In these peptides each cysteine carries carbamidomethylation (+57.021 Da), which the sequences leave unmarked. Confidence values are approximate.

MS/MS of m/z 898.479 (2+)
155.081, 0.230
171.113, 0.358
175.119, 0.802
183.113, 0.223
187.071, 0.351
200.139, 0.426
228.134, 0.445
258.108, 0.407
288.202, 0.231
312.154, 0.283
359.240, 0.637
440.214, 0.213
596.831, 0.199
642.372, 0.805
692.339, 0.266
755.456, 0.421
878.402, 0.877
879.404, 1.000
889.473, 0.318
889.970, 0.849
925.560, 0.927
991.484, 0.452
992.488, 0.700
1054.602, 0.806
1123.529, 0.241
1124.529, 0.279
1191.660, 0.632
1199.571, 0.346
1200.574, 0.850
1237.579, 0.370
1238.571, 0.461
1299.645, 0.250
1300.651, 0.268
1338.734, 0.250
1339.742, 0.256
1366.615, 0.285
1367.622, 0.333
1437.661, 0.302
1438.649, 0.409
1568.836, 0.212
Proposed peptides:
- QVTEFHEGILPWALR: confident
Theoretical neutral mass: 1794.9417 Da
Backbone bonds with an ion: 10 of 14
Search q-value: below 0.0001
Observed mass: 1794.943 Da
Assigned peaks:
- GI internal, 171.11
- y1, 175.12
- EG internal, 187.07
- a2, 200.14
- b2, 228.13
- y2, 288.20
- b3-NH3, 312.15
- y3, 359.24
- b4-H2O, 440.21
- y5, 642.37
- y6, 755.46
- prec-H2O 2+, 889.47
- prec-NH3 2+, 889.97
- y8, 925.56
- y9, 1054.60
- y10, 1191.66
- y11, 1338.73
- y11 M+1, 1339.74
- y13, 1568.84

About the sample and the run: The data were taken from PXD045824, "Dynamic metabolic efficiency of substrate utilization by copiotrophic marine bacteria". Species listed for the study: Alteromonas macleodii and Ruegeria pomeroyi DSS-3. Sample details: strain: DSS-3; material: cells; medium: acetate. Cleaved with trypsin. Tandem mass spectra were obtained on Orbitrap Fusion.